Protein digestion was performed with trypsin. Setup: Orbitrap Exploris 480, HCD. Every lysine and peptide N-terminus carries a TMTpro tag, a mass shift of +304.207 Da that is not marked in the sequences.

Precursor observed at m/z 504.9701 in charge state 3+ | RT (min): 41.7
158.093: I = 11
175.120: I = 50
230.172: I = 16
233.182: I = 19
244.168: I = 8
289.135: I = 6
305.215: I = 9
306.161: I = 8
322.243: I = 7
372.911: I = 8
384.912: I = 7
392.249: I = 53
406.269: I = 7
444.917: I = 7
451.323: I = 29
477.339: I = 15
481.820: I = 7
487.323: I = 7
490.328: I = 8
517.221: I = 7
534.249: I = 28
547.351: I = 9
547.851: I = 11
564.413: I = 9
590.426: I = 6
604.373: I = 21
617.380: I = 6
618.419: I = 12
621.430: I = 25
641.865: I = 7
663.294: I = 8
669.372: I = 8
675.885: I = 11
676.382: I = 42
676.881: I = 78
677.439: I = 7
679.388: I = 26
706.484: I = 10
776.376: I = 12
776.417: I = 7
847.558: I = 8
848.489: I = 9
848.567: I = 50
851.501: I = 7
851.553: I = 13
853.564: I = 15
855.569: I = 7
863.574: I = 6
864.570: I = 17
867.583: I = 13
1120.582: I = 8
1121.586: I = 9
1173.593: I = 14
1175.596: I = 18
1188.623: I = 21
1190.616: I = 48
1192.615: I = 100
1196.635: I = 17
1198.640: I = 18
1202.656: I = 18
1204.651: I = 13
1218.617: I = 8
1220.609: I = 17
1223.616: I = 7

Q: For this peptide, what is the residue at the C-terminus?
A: Arginine, written R.

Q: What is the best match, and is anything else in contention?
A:
1. KLENNMR - 99%

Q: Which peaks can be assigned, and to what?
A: y1-NH3 at 158.093, y1 at 175.120, y2-NH3 at 289.135, intact tag at 305.215, y2 at 306.161, b3-NH3(2+) at 481.820, b3(2+) at 490.328, y4-NH3 at 517.221, y4 at 534.249, b4(2+) at 547.351, b4(2+)+i at 547.851, b5(2+) at 604.373, y5 at 663.294, y6 at 776.376

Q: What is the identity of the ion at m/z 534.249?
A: Identity of m/z 534.249: y4 - the last 4 residues (NNMR), charge 1+.

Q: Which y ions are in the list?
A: y1, y2, y4, y5 and y6.

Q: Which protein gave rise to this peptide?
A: Glutamate receptor ionotropic, delta-2 (Grid2, Q61625), residues 433 to 439.

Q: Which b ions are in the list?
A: b3, b4 and b5.